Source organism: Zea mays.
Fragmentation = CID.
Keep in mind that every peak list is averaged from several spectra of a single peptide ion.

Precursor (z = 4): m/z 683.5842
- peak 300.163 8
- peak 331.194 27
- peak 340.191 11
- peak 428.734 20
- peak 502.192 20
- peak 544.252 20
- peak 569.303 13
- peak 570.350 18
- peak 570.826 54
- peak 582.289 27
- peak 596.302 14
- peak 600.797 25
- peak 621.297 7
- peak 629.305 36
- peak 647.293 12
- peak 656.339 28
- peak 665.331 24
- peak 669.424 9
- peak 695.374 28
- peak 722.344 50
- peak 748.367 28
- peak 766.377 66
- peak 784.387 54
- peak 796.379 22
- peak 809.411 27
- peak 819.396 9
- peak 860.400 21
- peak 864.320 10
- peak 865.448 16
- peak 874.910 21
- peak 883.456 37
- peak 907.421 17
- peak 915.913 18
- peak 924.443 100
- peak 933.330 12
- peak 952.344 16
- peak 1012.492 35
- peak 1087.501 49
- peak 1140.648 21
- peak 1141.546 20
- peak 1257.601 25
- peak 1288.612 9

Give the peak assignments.
y3 +PSK 331.194, y5 +NH 582.289, y6 +I 695.374, y7 +N 809.411, y8 +N[Deamidated] 924.443, y9 +Y 1087.501, y9^2+ 544.252, y10^2+ +L 600.797, y11 +G 1257.601, y11^2+ 629.305, y12^2+ +W 722.344, y14^2+ +EF 860.400, b5 596.302, b7 +ST 784.387, b8 +V 883.456, b9 +E 1012.492, b10 +E 1141.546, b11 +F 1288.612, y8-NH3 907.421, y15-H2O^2+ 915.913, b6-H2O 665.331, b8-H2O 865.448

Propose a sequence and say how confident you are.
* PIHTFSTVEEFWGLYN[Deamidated]NINHPSK 85%
* PIHTFSTVEEFWGLYNN[Deamidated]INHPSK 10%
Too few site-determining ions to place the modification firmly.

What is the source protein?
Eukaryotic translation initiation factor 4E-1 (eIF4E1, O81481), residues 71 to 93.

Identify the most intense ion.
mz=924.443; ion=y8; description=the last 8 residues (NNINHPSK), charge 1+

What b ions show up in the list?
b5, b7, b8, b9, b10 and b11.

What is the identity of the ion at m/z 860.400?
m/z 860.400 is due to y14^2+, that is, the last 14 residues (EFWGLYNNINHPSK), charge 2+.